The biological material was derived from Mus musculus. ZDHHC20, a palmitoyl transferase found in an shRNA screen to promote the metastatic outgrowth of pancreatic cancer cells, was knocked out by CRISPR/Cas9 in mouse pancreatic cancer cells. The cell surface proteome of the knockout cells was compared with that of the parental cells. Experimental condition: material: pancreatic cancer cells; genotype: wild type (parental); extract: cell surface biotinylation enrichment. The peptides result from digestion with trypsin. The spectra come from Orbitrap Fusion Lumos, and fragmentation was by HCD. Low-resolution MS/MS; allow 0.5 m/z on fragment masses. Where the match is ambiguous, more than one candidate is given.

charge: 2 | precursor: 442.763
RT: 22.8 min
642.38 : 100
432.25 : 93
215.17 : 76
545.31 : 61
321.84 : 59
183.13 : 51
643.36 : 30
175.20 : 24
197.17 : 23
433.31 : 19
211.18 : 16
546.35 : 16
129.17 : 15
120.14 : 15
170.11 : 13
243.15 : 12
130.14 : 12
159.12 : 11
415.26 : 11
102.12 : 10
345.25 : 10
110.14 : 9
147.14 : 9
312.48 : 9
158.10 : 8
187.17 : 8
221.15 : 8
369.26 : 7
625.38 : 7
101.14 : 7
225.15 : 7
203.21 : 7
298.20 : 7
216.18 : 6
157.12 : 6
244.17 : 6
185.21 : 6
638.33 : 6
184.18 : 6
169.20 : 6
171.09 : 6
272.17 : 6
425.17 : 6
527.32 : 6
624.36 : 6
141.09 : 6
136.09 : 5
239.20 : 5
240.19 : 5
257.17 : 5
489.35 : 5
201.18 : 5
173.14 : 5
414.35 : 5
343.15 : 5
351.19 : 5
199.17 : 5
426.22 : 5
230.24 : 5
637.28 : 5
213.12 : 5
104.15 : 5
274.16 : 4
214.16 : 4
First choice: ELPLSAVR
ID confidence: 99%
Molecular formula: C39H69N11O12 | Protein: Inactive tyrosine-protein kinase transmembrane receptor ROR1 (Ror1, Q9Z139) | Location: 467-474
Assigned peaks: 102.12 [a1]; 157.12 [y1-H2O]; 158.10 [y1-NH3]; 175.20 [y1]; 215.17 [a2]; 225.15 [b2-H2O]; 243.15 [b2]; 257.17 [y2-NH3]; 274.16 [y2]; 321.84 [y6(2+)]; 345.25 [y3]; 414.35 [y4-H2O]; 415.26 [y4-NH3]; 432.25 [y4]; 433.31 [y4 13C]; 527.32 [y5-H2O]; 545.31 [y5]; 546.35 [y5 13C]; 624.36 [y6-H2O]; 625.38 [y6-NH3]; 642.38 [y6]; 643.36 [y6 13C]